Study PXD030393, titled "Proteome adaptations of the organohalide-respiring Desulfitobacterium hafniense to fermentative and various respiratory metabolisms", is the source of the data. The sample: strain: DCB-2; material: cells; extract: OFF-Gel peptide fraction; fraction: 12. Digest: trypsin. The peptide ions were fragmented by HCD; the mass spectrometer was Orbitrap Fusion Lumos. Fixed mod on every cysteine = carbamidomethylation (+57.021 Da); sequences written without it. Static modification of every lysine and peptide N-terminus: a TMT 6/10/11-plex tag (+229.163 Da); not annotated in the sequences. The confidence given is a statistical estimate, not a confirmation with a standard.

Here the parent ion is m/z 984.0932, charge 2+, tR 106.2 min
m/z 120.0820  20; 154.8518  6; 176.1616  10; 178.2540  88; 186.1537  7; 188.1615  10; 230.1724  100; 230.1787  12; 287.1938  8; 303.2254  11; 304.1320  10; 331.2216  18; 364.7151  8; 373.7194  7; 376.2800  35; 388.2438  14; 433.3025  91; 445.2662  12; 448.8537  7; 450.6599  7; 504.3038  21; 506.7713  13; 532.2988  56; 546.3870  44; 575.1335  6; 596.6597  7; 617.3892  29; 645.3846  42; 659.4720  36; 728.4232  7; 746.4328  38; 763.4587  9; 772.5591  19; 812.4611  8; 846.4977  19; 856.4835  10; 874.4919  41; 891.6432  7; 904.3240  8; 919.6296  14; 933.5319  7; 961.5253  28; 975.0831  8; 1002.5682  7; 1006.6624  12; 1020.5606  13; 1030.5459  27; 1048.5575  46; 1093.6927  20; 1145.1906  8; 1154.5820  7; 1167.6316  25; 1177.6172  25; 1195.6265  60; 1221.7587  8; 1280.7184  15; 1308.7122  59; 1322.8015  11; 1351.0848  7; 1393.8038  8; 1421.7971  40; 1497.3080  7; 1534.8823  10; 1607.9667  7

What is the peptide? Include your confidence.
TGGSLTQSSFLLIGK
Confidence: 99%

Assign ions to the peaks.
| m/z | ion |
|---|---|
| 230.1724 | cleaved tag |
| 433.3025 | y2 |
| 1195.6265 | b10 |
| 1308.7122 | b11 |
| 532.2988 | b4 |
| 1048.5575 | b9 |
| 546.3870 | y3 |
| 645.3846 | b5 |
| 874.4919 | b7 |
| 1421.7971 | b12 |
| 746.4328 | b6 |
| 659.4720 | y4 |
| 376.2800 | y1 |
| 617.3892 | a5 |
| 961.5253 | b8 |
| 1030.5459 | b9-18 |
| 1167.6316 | a10 |
| 1177.6172 | b10-18 |
| 504.3038 | a4 |
| 1093.6927 | y8 |
| 120.0820 | imm(F) |
| 772.5591 | y5 |
| 846.4977 | a7 |
| 331.2216 | b1 |
| 1280.7184 | a11 |
| 919.6296 | y6 |
| 388.2438 | b2 |
| 1020.5606 | a9 |
| 1006.6624 | y7 |
| 445.2662 | b3 |
| 303.2254 | a1 |
| 1322.8015 | y10 |
| 856.4835 | b7-18 |
| 1534.8823 | b13 |
| 1393.8038 | a12 |
| 975.0831 | precursor-18(2+) |
| 1221.7587 | y9 |
| 933.5319 | a8 |
| 728.4232 | b6-18 |